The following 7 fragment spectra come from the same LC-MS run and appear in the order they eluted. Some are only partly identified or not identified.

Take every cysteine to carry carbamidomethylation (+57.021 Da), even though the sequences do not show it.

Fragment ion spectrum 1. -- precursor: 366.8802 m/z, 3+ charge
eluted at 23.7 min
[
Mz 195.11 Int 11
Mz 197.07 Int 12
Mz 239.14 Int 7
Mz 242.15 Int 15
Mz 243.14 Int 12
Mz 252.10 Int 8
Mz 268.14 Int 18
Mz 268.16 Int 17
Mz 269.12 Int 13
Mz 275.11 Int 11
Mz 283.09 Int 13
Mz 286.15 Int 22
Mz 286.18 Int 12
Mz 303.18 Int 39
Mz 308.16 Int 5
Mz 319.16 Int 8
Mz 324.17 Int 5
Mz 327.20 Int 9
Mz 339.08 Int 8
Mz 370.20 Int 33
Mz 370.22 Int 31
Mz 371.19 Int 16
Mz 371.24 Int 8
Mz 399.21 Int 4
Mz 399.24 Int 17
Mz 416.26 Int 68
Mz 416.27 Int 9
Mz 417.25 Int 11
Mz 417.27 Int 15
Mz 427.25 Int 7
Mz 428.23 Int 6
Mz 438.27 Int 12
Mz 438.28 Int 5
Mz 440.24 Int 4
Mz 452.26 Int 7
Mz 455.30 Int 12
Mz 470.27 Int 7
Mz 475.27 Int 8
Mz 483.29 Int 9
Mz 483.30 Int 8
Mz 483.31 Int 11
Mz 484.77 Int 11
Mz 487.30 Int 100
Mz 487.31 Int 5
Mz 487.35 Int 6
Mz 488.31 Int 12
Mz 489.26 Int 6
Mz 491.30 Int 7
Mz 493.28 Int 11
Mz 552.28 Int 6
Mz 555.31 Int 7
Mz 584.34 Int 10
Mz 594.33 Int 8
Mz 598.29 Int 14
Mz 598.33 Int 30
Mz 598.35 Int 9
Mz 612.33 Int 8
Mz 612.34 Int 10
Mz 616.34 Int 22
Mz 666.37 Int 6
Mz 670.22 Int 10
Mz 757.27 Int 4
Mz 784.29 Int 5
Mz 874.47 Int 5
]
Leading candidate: IQQLEALQR [99%]
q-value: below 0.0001; Measured neutral mass: 1097.619 Da
Peak assignments:
[
Mz 195.11 Int 11 = unassigned
Mz 197.07 Int 12 = unassigned
Mz 239.14 Int 7 = unassigned
Mz 242.15 Int 15 = b(2)
Mz 243.14 Int 12 = unassigned
Mz 252.10 Int 8 = unassigned
Mz 268.14 Int 18 = unassigned
Mz 268.16 Int 17 = unassigned
Mz 269.12 Int 13 = unassigned
Mz 275.11 Int 11 = unassigned
Mz 283.09 Int 13 = unassigned
Mz 286.15 Int 22 = y(2)-NH3
Mz 286.18 Int 12 = unassigned
Mz 303.18 Int 39 = y(2)
Mz 308.16 Int 5 = unassigned
Mz 319.16 Int 8 = unassigned
Mz 324.17 Int 5 = unassigned
Mz 327.20 Int 9 = unassigned
Mz 339.08 Int 8 = unassigned
Mz 370.20 Int 33 = b(3)
Mz 370.22 Int 31 = unassigned
Mz 371.19 Int 16 = int. QLE
Mz 371.24 Int 8 = unassigned
Mz 399.21 Int 4 = unassigned
Mz 399.24 Int 17 = y(3)-NH3
Mz 416.26 Int 68 = y(3)
Mz 416.27 Int 9 = unassigned
Mz 417.25 Int 11 = unassigned
Mz 417.27 Int 15 = unassigned
Mz 427.25 Int 7 = int. LEAL
Mz 428.23 Int 6 = unassigned
Mz 438.27 Int 12 = unassigned
Mz 438.28 Int 5 = unassigned
Mz 440.24 Int 4 = unassigned
Mz 452.26 Int 7 = unassigned
Mz 455.30 Int 12 = a(4)
Mz 470.27 Int 7 = y(4)-NH3
Mz 475.27 Int 8 = unassigned
Mz 483.29 Int 9 = b(4)
Mz 483.30 Int 8 = unassigned
Mz 483.31 Int 11 = unassigned
Mz 484.77 Int 11 = y(8)-NH3 2+
Mz 487.30 Int 100 = y(4)
Mz 487.31 Int 5 = unassigned
Mz 487.35 Int 6 = unassigned
Mz 488.31 Int 12 = unassigned
Mz 489.26 Int 6 = unassigned
Mz 491.30 Int 7 = unassigned
Mz 493.28 Int 11 = y(8) 2+
Mz 552.28 Int 6 = unassigned
Mz 555.31 Int 7 = unassigned
Mz 584.34 Int 10 = unassigned
Mz 594.33 Int 8 = b(5)-H2O
Mz 598.29 Int 14 = unassigned
Mz 598.33 Int 30 = y(5)-H2O
Mz 598.35 Int 9 = unassigned
Mz 612.33 Int 8 = unassigned
Mz 612.34 Int 10 = b(5)
Mz 616.34 Int 22 = y(5)
Mz 666.37 Int 6 = unassigned
Mz 670.22 Int 10 = unassigned
Mz 757.27 Int 4 = unassigned
Mz 784.29 Int 5 = unassigned
Mz 874.47 Int 5 = unassigned
]

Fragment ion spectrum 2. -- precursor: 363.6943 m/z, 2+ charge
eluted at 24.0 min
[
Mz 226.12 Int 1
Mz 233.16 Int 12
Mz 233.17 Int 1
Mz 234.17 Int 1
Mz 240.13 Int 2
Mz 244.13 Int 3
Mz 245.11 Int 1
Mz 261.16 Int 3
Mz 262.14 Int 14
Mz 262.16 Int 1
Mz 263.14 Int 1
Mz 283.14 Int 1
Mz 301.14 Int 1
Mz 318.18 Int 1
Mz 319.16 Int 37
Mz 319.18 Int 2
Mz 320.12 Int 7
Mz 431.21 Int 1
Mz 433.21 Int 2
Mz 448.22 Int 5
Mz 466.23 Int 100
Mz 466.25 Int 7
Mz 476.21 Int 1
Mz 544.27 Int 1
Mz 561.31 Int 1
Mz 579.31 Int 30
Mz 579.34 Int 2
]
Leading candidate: (-17.03)-QLPSGNK [55%]
Measured neutral mass: 725.374 Da
Peak assignments:
[
Mz 226.12 Int 1 = unassigned
Mz 233.16 Int 12 = unassigned
Mz 233.17 Int 1 = unassigned
Mz 234.17 Int 1 = unassigned
Mz 240.13 Int 2 = unassigned
Mz 244.13 Int 3 = y(2)-NH3
Mz 245.11 Int 1 = unassigned
Mz 261.16 Int 3 = y(2)
Mz 262.14 Int 14 = unassigned
Mz 262.16 Int 1 = unassigned
Mz 263.14 Int 1 = unassigned
Mz 283.14 Int 1 = unassigned
Mz 301.14 Int 1 = y(3)-NH3
Mz 318.18 Int 1 = y(3)
Mz 319.16 Int 37 = unassigned
Mz 319.18 Int 2 = unassigned
Mz 320.12 Int 7 = unassigned
Mz 431.21 Int 1 = unassigned
Mz 433.21 Int 2 = unassigned
Mz 448.22 Int 5 = b(5)-H2O
Mz 466.23 Int 100 = b(5)
Mz 466.25 Int 7 = unassigned
Mz 476.21 Int 1 = unassigned
Mz 544.27 Int 1 = unassigned
Mz 561.31 Int 1 = unassigned
Mz 579.31 Int 30 = unassigned
Mz 579.34 Int 2 = unassigned
]

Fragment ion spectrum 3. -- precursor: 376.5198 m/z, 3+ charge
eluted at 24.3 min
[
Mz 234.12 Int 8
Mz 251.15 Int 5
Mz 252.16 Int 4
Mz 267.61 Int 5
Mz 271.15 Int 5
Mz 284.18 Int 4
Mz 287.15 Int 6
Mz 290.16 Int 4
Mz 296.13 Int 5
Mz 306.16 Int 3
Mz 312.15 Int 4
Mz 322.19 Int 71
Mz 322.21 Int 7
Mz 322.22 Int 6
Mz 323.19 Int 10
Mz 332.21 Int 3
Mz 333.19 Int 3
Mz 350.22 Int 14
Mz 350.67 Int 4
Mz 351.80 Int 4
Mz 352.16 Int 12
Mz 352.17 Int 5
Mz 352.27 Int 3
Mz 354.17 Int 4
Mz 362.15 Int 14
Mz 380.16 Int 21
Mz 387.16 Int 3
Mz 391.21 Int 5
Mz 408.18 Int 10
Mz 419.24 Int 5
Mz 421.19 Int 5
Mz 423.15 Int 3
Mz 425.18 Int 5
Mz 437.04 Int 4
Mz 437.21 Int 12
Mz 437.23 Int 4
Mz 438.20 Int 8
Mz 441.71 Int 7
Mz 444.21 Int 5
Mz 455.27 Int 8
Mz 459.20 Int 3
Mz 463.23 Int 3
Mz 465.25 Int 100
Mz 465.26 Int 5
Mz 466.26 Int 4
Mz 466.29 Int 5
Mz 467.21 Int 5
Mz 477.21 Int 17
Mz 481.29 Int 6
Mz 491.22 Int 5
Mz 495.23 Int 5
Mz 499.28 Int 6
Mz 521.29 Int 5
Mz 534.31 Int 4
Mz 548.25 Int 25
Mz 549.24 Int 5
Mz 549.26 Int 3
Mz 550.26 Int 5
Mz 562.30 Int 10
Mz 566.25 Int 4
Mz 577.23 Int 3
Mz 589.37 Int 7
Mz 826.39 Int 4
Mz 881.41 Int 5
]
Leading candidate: LHVDNASESR [85%]
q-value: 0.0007; Measured neutral mass: 1126.538 Da
Peak assignments:
[
Mz 234.12 Int 8 = unassigned
Mz 251.15 Int 5 = b(2)
Mz 252.16 Int 4 = unassigned
Mz 267.61 Int 5 = unassigned
Mz 271.15 Int 5 = unassigned
Mz 284.18 Int 4 = unassigned
Mz 287.15 Int 6 = unassigned
Mz 290.16 Int 4 = unassigned
Mz 296.13 Int 5 = unassigned
Mz 306.16 Int 3 = unassigned
Mz 312.15 Int 4 = unassigned
Mz 322.19 Int 71 = unassigned
Mz 322.21 Int 7 = unassigned
Mz 322.22 Int 6 = a(3)
Mz 323.19 Int 10 = unassigned
Mz 332.21 Int 3 = b(3)-H2O
Mz 333.19 Int 3 = unassigned
Mz 350.22 Int 14 = b(3)
Mz 350.67 Int 4 = unassigned
Mz 351.80 Int 4 = unassigned
Mz 352.16 Int 12 = int. HVD
Mz 352.17 Int 5 = unassigned
Mz 352.27 Int 3 = unassigned
Mz 354.17 Int 4 = unassigned
Mz 362.15 Int 14 = unassigned
Mz 380.16 Int 21 = unassigned
Mz 387.16 Int 3 = unassigned
Mz 391.21 Int 5 = unassigned
Mz 408.18 Int 10 = unassigned
Mz 419.24 Int 5 = unassigned
Mz 421.19 Int 5 = unassigned
Mz 423.15 Int 3 = unassigned
Mz 425.18 Int 5 = unassigned
Mz 437.04 Int 4 = unassigned
Mz 437.21 Int 12 = unassigned
Mz 437.23 Int 4 = unassigned
Mz 438.20 Int 8 = unassigned
Mz 441.71 Int 7 = unassigned
Mz 444.21 Int 5 = unassigned
Mz 455.27 Int 8 = unassigned
Mz 459.20 Int 3 = unassigned
Mz 463.23 Int 3 = unassigned
Mz 465.25 Int 100 = b(4)
Mz 465.26 Int 5 = unassigned
Mz 466.26 Int 4 = unassigned
Mz 466.29 Int 5 = unassigned
Mz 467.21 Int 5 = unassigned
Mz 477.21 Int 17 = unassigned
Mz 481.29 Int 6 = unassigned
Mz 491.22 Int 5 = unassigned
Mz 495.23 Int 5 = unassigned
Mz 499.28 Int 6 = unassigned
Mz 521.29 Int 5 = unassigned
Mz 534.31 Int 4 = unassigned
Mz 548.25 Int 25 = unassigned
Mz 549.24 Int 5 = unassigned
Mz 549.26 Int 3 = y(5)
Mz 550.26 Int 5 = unassigned
Mz 562.30 Int 10 = unassigned
Mz 566.25 Int 4 = unassigned
Mz 577.23 Int 3 = unassigned
Mz 589.37 Int 7 = unassigned
Mz 826.39 Int 4 = unassigned
Mz 881.41 Int 5 = unassigned
]

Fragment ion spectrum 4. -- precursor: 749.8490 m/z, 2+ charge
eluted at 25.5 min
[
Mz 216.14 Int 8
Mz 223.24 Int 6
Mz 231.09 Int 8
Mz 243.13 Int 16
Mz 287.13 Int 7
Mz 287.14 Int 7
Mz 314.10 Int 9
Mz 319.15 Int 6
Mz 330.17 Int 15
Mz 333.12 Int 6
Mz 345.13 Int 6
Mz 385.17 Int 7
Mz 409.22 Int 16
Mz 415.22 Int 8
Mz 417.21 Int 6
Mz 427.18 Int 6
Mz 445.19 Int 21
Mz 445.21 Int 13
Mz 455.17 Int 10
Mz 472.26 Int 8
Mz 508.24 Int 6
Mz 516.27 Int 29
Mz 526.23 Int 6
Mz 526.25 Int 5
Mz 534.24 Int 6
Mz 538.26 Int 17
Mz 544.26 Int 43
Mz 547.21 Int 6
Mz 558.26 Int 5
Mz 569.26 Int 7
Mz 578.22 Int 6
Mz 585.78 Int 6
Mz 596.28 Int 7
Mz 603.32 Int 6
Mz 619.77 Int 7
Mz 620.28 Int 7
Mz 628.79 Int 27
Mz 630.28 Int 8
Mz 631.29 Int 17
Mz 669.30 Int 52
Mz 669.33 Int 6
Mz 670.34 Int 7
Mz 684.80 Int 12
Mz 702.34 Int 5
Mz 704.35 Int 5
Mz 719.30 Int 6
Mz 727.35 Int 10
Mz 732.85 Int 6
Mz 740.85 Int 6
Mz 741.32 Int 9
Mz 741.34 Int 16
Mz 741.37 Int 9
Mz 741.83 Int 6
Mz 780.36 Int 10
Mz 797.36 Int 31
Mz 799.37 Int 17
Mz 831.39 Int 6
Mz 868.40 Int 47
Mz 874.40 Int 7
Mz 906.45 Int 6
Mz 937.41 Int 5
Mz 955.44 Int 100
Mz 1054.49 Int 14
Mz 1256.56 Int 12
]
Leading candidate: (+42.01)-TASELSKSMESMR [60%]
Measured neutral mass: 1497.683 Da
Peak assignments:
[
Mz 216.14 Int 8 = unassigned
Mz 223.24 Int 6 = unassigned
Mz 231.09 Int 8 = unassigned
Mz 243.13 Int 16 = unassigned
Mz 287.13 Int 7 = unassigned
Mz 287.14 Int 7 = unassigned
Mz 314.10 Int 9 = unassigned
Mz 319.15 Int 6 = unassigned
Mz 330.17 Int 15 = int. SEL
Mz 333.12 Int 6 = unassigned
Mz 345.13 Int 6 = unassigned
Mz 385.17 Int 7 = unassigned
Mz 409.22 Int 16 = unassigned
Mz 415.22 Int 8 = unassigned
Mz 417.21 Int 6 = unassigned
Mz 427.18 Int 6 = unassigned
Mz 445.19 Int 21 = unassigned
Mz 445.21 Int 13 = unassigned
Mz 455.17 Int 10 = unassigned
Mz 472.26 Int 8 = unassigned
Mz 508.24 Int 6 = unassigned
Mz 516.27 Int 29 = a(5)
Mz 526.23 Int 6 = unassigned
Mz 526.25 Int 5 = b(5)-H2O
Mz 534.24 Int 6 = unassigned
Mz 538.26 Int 17 = unassigned
Mz 544.26 Int 43 = b(5)
Mz 547.21 Int 6 = unassigned
Mz 558.26 Int 5 = unassigned
Mz 569.26 Int 7 = unassigned
Mz 578.22 Int 6 = unassigned
Mz 585.78 Int 6 = unassigned
Mz 596.28 Int 7 = unassigned
Mz 603.32 Int 6 = unassigned
Mz 619.77 Int 7 = unassigned
Mz 620.28 Int 7 = unassigned
Mz 628.79 Int 27 = unassigned
Mz 630.28 Int 8 = unassigned
Mz 631.29 Int 17 = b(6)
Mz 669.30 Int 52 = y(12)-H2O 2+
Mz 669.33 Int 6 = unassigned
Mz 670.34 Int 7 = unassigned
Mz 684.80 Int 12 = unassigned
Mz 702.34 Int 5 = unassigned
Mz 704.35 Int 5 = unassigned
Mz 719.30 Int 6 = unassigned
Mz 727.35 Int 10 = unassigned
Mz 732.85 Int 6 = unassigned
Mz 740.85 Int 6 = precursor-H2O 2+
Mz 741.32 Int 9 = unassigned
Mz 741.34 Int 16 = precursor-NH3 2+
Mz 741.37 Int 9 = b(7)-H2O
Mz 741.83 Int 6 = unassigned
Mz 780.36 Int 10 = unassigned
Mz 797.36 Int 31 = unassigned
Mz 799.37 Int 17 = unassigned
Mz 831.39 Int 6 = unassigned
Mz 868.40 Int 47 = y(7)
Mz 874.40 Int 7 = unassigned
Mz 906.45 Int 6 = unassigned
Mz 937.41 Int 5 = y(8)-H2O
Mz 955.44 Int 100 = y(8)
Mz 1054.49 Int 14 = unassigned
Mz 1256.56 Int 12 = unassigned
]

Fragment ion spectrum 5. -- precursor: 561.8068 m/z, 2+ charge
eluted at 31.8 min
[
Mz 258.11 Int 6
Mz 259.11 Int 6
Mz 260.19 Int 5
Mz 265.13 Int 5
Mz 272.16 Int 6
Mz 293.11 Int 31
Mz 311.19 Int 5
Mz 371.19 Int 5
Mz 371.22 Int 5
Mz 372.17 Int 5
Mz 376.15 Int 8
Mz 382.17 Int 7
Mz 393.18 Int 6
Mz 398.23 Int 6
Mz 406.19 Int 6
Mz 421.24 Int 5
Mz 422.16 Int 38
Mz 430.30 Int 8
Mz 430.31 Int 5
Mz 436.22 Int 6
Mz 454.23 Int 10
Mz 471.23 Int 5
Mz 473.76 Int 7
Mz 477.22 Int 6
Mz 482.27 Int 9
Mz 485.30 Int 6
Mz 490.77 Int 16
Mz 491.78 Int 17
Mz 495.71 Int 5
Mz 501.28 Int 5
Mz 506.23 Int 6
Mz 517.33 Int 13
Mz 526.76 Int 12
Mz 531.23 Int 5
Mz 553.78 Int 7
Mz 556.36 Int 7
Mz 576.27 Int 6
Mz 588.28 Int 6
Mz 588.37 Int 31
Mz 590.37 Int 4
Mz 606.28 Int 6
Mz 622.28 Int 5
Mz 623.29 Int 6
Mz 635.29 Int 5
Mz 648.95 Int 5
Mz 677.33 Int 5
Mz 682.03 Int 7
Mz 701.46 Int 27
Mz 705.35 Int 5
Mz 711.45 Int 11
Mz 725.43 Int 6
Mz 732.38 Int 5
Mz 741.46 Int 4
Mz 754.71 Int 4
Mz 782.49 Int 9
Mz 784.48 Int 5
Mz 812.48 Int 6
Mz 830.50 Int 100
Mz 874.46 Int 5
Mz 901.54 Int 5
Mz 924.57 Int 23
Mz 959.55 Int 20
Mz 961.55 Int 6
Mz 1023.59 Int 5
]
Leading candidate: YEELASAVLK [99%]
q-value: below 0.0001; Measured neutral mass: 1121.599 Da
Peak assignments:
[
Mz 258.11 Int 6 = unassigned
Mz 259.11 Int 6 = unassigned
Mz 260.19 Int 5 = y(2)
Mz 265.13 Int 5 = unassigned
Mz 272.16 Int 6 = int. LAS
Mz 293.11 Int 31 = b(2)
Mz 311.19 Int 5 = unassigned
Mz 371.19 Int 5 = unassigned
Mz 371.22 Int 5 = unassigned
Mz 372.17 Int 5 = unassigned
Mz 376.15 Int 8 = unassigned
Mz 382.17 Int 7 = unassigned
Mz 393.18 Int 6 = unassigned
Mz 398.23 Int 6 = unassigned
Mz 406.19 Int 6 = unassigned
Mz 421.24 Int 5 = unassigned
Mz 422.16 Int 38 = b(3)
Mz 430.30 Int 8 = y(4)
Mz 430.31 Int 5 = unassigned
Mz 436.22 Int 6 = unassigned
Mz 454.23 Int 10 = unassigned
Mz 471.23 Int 5 = unassigned
Mz 473.76 Int 7 = unassigned
Mz 477.22 Int 6 = unassigned
Mz 482.27 Int 9 = unassigned
Mz 485.30 Int 6 = unassigned
Mz 490.77 Int 16 = unassigned
Mz 491.78 Int 17 = unassigned
Mz 495.71 Int 5 = unassigned
Mz 501.28 Int 5 = unassigned
Mz 506.23 Int 6 = unassigned
Mz 517.33 Int 13 = y(5)
Mz 526.76 Int 12 = unassigned
Mz 531.23 Int 5 = unassigned
Mz 553.78 Int 7 = unassigned
Mz 556.36 Int 7 = unassigned
Mz 576.27 Int 6 = unassigned
Mz 588.28 Int 6 = unassigned
Mz 588.37 Int 31 = y(6)
Mz 590.37 Int 4 = unassigned
Mz 606.28 Int 6 = b(5)
Mz 622.28 Int 5 = unassigned
Mz 623.29 Int 6 = unassigned
Mz 635.29 Int 5 = unassigned
Mz 648.95 Int 5 = unassigned
Mz 677.33 Int 5 = unassigned
Mz 682.03 Int 7 = unassigned
Mz 701.46 Int 27 = y(7)
Mz 705.35 Int 5 = unassigned
Mz 711.45 Int 11 = unassigned
Mz 725.43 Int 6 = unassigned
Mz 732.38 Int 5 = unassigned
Mz 741.46 Int 4 = unassigned
Mz 754.71 Int 4 = unassigned
Mz 782.49 Int 9 = unassigned
Mz 784.48 Int 5 = unassigned
Mz 812.48 Int 6 = y(8)-H2O
Mz 830.50 Int 100 = y(8)
Mz 874.46 Int 5 = unassigned
Mz 901.54 Int 5 = unassigned
Mz 924.57 Int 23 = unassigned
Mz 959.55 Int 20 = y(9)
Mz 961.55 Int 6 = unassigned
Mz 1023.59 Int 5 = unassigned
]

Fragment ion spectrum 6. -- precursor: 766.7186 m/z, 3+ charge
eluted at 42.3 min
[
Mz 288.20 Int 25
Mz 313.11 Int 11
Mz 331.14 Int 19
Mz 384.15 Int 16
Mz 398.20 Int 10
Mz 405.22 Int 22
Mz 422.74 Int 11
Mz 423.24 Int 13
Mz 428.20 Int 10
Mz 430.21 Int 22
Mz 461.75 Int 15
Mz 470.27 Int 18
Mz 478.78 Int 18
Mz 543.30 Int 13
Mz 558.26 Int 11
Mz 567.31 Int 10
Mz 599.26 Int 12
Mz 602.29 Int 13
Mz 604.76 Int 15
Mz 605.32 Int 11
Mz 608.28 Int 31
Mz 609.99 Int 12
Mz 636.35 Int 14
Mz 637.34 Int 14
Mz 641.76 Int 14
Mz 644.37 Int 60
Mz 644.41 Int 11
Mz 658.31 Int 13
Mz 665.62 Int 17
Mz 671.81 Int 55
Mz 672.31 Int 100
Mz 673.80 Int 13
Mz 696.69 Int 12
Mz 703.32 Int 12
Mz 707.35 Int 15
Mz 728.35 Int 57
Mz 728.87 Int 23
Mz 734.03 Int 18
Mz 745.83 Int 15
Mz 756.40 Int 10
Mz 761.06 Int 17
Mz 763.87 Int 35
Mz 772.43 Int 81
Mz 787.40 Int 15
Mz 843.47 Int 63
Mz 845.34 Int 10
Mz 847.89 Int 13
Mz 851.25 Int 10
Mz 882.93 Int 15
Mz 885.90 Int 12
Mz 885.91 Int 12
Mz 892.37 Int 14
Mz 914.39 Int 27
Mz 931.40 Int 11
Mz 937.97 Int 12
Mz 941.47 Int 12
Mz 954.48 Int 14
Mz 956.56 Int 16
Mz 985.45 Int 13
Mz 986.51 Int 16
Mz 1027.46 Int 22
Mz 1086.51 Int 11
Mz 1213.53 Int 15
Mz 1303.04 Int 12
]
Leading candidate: NSQVPKDEEWELAQDQLIR [90%]
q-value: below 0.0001; Measured neutral mass: 2297.134 Da
Peak assignments:
[
Mz 288.20 Int 25 = y(2)
Mz 313.11 Int 11 = unassigned
Mz 331.14 Int 19 = unassigned
Mz 384.15 Int 16 = unassigned
Mz 398.20 Int 10 = unassigned
Mz 405.22 Int 22 = unassigned
Mz 422.74 Int 11 = unassigned
Mz 423.24 Int 13 = unassigned
Mz 428.20 Int 10 = unassigned
Mz 430.21 Int 22 = unassigned
Mz 461.75 Int 15 = unassigned
Mz 470.27 Int 18 = y(8)-NH3 2+
Mz 478.78 Int 18 = y(8) 2+
Mz 543.30 Int 13 = y(9) 2+
Mz 558.26 Int 11 = int. EWEL
Mz 567.31 Int 10 = unassigned
Mz 599.26 Int 12 = unassigned
Mz 602.29 Int 13 = unassigned
Mz 604.76 Int 15 = unassigned
Mz 605.32 Int 11 = unassigned
Mz 608.28 Int 31 = unassigned
Mz 609.99 Int 12 = unassigned
Mz 636.35 Int 14 = y(10) 2+
Mz 637.34 Int 14 = b(6)-NH3
Mz 641.76 Int 14 = unassigned
Mz 644.37 Int 60 = y(5)
Mz 644.41 Int 11 = unassigned
Mz 658.31 Int 13 = unassigned
Mz 665.62 Int 17 = unassigned
Mz 671.81 Int 55 = b(11) 2+
Mz 672.31 Int 100 = unassigned
Mz 673.80 Int 13 = unassigned
Mz 696.69 Int 12 = unassigned
Mz 703.32 Int 12 = unassigned
Mz 707.35 Int 15 = unassigned
Mz 728.35 Int 57 = b(12) 2+
Mz 728.87 Int 23 = unassigned
Mz 734.03 Int 18 = unassigned
Mz 745.83 Int 15 = unassigned
Mz 756.40 Int 10 = unassigned
Mz 761.06 Int 17 = unassigned
Mz 763.87 Int 35 = b(13) 2+
Mz 772.43 Int 81 = y(6)
Mz 787.40 Int 15 = unassigned
Mz 843.47 Int 63 = y(7)
Mz 845.34 Int 10 = unassigned
Mz 847.89 Int 13 = unassigned
Mz 851.25 Int 10 = unassigned
Mz 882.93 Int 15 = unassigned
Mz 885.90 Int 12 = unassigned
Mz 885.91 Int 12 = unassigned
Mz 892.37 Int 14 = unassigned
Mz 914.39 Int 27 = unassigned
Mz 931.40 Int 11 = unassigned
Mz 937.97 Int 12 = unassigned
Mz 941.47 Int 12 = unassigned
Mz 954.48 Int 14 = unassigned
Mz 956.56 Int 16 = y(8)
Mz 985.45 Int 13 = unassigned
Mz 986.51 Int 16 = unassigned
Mz 1027.46 Int 22 = b(9)
Mz 1086.51 Int 11 = unassigned
Mz 1213.53 Int 15 = b(10)
Mz 1303.04 Int 12 = unassigned
]

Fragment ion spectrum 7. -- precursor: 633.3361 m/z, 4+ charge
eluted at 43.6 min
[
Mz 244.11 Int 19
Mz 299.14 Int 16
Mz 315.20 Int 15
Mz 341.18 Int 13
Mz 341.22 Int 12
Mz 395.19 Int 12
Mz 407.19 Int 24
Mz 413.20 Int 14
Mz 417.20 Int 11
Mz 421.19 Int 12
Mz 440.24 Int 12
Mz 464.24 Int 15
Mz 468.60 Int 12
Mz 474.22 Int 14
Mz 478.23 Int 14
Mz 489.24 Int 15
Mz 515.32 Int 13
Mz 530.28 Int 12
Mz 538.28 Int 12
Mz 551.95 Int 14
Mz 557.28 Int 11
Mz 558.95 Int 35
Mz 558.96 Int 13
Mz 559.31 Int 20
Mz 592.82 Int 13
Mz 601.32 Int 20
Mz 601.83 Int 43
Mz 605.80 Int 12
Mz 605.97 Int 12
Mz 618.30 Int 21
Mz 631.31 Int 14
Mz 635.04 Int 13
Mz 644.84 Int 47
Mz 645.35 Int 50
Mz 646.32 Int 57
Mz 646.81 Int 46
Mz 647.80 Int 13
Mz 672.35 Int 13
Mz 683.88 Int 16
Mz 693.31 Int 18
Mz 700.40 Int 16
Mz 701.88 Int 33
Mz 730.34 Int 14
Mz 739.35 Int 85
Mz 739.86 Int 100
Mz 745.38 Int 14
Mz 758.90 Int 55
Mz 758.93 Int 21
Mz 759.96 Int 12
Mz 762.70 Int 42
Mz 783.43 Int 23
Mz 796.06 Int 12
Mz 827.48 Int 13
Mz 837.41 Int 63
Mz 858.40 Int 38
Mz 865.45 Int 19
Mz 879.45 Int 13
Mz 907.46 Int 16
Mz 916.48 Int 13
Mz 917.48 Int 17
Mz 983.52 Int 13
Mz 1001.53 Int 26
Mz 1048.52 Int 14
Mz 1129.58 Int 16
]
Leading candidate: ISTEVGITNVDLSTVDKDQSIAPK [90%]
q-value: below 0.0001; Measured neutral mass: 2529.315 Da
Peak assignments:
[
Mz 244.11 Int 19 = unassigned
Mz 299.14 Int 16 = unassigned
Mz 315.20 Int 15 = y(3)
Mz 341.18 Int 13 = unassigned
Mz 341.22 Int 12 = unassigned
Mz 395.19 Int 12 = unassigned
Mz 407.19 Int 24 = unassigned
Mz 413.20 Int 14 = b(4)-H2O
Mz 417.20 Int 11 = int. STEV
Mz 421.19 Int 12 = unassigned
Mz 440.24 Int 12 = unassigned
Mz 464.24 Int 15 = unassigned
Mz 468.60 Int 12 = unassigned
Mz 474.22 Int 14 = unassigned
Mz 478.23 Int 14 = unassigned
Mz 489.24 Int 15 = unassigned
Mz 515.32 Int 13 = y(5)
Mz 530.28 Int 12 = b(5)
Mz 538.28 Int 12 = unassigned
Mz 551.95 Int 14 = unassigned
Mz 557.28 Int 11 = unassigned
Mz 558.95 Int 35 = unassigned
Mz 558.96 Int 13 = unassigned
Mz 559.31 Int 20 = unassigned
Mz 592.82 Int 13 = y(11)-NH3 2+
Mz 601.32 Int 20 = y(11) 2+
Mz 601.83 Int 43 = unassigned
Mz 605.80 Int 12 = unassigned
Mz 605.97 Int 12 = unassigned
Mz 618.30 Int 21 = unassigned
Mz 631.31 Int 14 = unassigned
Mz 635.04 Int 13 = unassigned
Mz 644.84 Int 47 = y(12) 2+
Mz 645.35 Int 50 = y(12) 2+ M+1
Mz 646.32 Int 57 = unassigned
Mz 646.81 Int 46 = unassigned
Mz 647.80 Int 13 = unassigned
Mz 672.35 Int 13 = unassigned
Mz 683.88 Int 16 = unassigned
Mz 693.31 Int 18 = unassigned
Mz 700.40 Int 16 = b(7)
Mz 701.88 Int 33 = unassigned
Mz 730.34 Int 14 = unassigned
Mz 739.35 Int 85 = unassigned
Mz 739.86 Int 100 = unassigned
Mz 745.38 Int 14 = unassigned
Mz 758.90 Int 55 = y(14) 2+
Mz 758.93 Int 21 = unassigned
Mz 759.96 Int 12 = unassigned
Mz 762.70 Int 42 = unassigned
Mz 783.43 Int 23 = b(8)-H2O
Mz 796.06 Int 12 = unassigned
Mz 827.48 Int 13 = unassigned
Mz 837.41 Int 63 = unassigned
Mz 858.40 Int 38 = unassigned
Mz 865.45 Int 19 = y(16) 2+
Mz 879.45 Int 13 = unassigned
Mz 907.46 Int 16 = y(17)-NH3 2+
Mz 916.48 Int 13 = unassigned
Mz 917.48 Int 17 = unassigned
Mz 983.52 Int 13 = y(9)-H2O
Mz 1001.53 Int 26 = y(9)
Mz 1048.52 Int 14 = unassigned
Mz 1129.58 Int 16 = b(11)
]

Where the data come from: Species in the dataset: Homo sapiens and Sus scrofa domesticus. The enzyme used for digestion was trypsin. The experiment used Bruker Daltonics timsTOF series as its mass spectrometer.